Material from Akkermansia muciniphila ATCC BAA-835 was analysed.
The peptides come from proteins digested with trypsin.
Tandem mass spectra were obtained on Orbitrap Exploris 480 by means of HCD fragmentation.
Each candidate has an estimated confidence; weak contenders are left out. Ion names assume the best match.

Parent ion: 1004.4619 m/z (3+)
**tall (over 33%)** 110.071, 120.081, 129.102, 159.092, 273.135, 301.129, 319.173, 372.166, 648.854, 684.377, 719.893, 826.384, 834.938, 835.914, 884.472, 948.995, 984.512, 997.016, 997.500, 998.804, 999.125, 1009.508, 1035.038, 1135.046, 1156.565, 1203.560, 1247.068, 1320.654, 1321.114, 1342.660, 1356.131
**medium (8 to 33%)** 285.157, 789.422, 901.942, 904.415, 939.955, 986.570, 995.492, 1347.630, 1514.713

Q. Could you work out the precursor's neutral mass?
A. 3010.364 Da = 3 × (m/z − 1.00728).

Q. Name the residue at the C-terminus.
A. R, arginine.

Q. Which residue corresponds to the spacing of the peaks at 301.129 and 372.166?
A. Observed difference: 71.037. Matching residue: alanine (A). Residue mass: 71.037.

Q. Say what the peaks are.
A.
319.173	y3 +GSR
789.422	y7
1009.508	y9 +GY
1156.565	y10 +F
1342.660	y11 +W
1514.713	y13 +GD
826.384	y14++ +H
939.955	y16++ +VQ
1135.046	y19++ +FQD
1203.560	y20++ +H
1247.068	y21++ +S
1356.131	y23++ +AF
904.415	y23+++
301.129	b2 +NW
372.166	b3 +A
1347.630	y23-NH3++
273.135	a2
110.071	H immonium
120.081	F immonium
159.092	W immonium

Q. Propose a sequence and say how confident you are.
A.
  NWAFSHFQDVQHGDWFGYLNKDGSR, probability 0.99